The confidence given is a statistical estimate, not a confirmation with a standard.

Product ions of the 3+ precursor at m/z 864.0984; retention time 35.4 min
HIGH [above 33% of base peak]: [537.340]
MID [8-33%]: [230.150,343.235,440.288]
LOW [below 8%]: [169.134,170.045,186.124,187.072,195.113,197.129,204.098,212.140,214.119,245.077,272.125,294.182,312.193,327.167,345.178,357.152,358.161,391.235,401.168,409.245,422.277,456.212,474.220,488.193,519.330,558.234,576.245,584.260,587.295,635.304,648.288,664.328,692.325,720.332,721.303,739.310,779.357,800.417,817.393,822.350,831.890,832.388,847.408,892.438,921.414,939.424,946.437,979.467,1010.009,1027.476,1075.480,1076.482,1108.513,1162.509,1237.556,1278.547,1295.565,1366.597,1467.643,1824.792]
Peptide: TKDELTEEESLSGKDYLDPPPVK, probability 0.99
Mods: none
Calculated monoisotopic mass: 2589.2698 Da
Precursor mass error: +1.4 ppm
Bonds covered: 11 of 22
Neutral mass: 2589.273 Da
Labelled peaks: internal PV-CO at 169.134, internal GK at 186.124, internal PP at 195.113, internal PV at 197.129, b2-H2O at 212.140, b2 at 230.150, internal DE at 245.077, internal PPV at 294.182, b3-H2O at 327.167, y3 at 343.235, b3 at 345.178, internal DEL at 358.161, internal PPPV at 391.235, y4-H2O at 422.277, y4 at 440.288, b4-H2O at 456.212, b4 at 474.220, y5 at 537.340, b7 at 817.393, b15++ at 831.890, b15++ iso1 at 832.388, b8 at 946.437, b18++ at 1027.476, b9 at 1075.480, b9 iso1 at 1076.482, b10 at 1162.509

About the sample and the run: This one is from Arabidopsis thaliana. Experimental condition: material: whole seedlings; time: 11 days old. The enzyme used for digestion was trypsin. Instrument = Orbitrap Fusion Lumos; fragmentation = HCD.